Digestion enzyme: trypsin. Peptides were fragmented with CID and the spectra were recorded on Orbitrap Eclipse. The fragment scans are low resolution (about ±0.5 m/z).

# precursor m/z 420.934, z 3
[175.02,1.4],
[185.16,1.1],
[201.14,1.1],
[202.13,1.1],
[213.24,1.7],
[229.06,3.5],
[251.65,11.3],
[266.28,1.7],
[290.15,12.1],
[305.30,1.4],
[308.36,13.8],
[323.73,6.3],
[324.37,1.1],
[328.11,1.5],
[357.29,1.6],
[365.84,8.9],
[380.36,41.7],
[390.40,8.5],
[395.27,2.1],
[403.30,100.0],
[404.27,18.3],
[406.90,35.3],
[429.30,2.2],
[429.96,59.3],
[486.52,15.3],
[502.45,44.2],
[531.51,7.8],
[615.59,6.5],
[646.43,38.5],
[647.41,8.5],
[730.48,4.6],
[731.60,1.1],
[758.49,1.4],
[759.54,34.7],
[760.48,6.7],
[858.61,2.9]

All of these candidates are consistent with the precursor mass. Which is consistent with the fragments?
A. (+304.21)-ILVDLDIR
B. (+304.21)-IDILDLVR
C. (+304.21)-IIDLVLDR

(+304.21)-IIDLVLDR (C).

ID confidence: 99%
Ions assigned:
403.30 → y3
429.96 → b5²⁺
502.45 → y4
380.36 → b4²⁺
646.43 → b3
759.54 → b4
404.27 → y3+i
486.52 → b6²⁺
308.36 → y5²⁺
290.15 → y2
251.65 → y4²⁺
365.84 → y6²⁺
390.40 → a1
647.41 → b3+i
531.51 → b2
760.48 → b4+i
615.59 → y5
323.73 → b3²⁺
730.48 → y6
858.61 → b5
731.60 → y6+i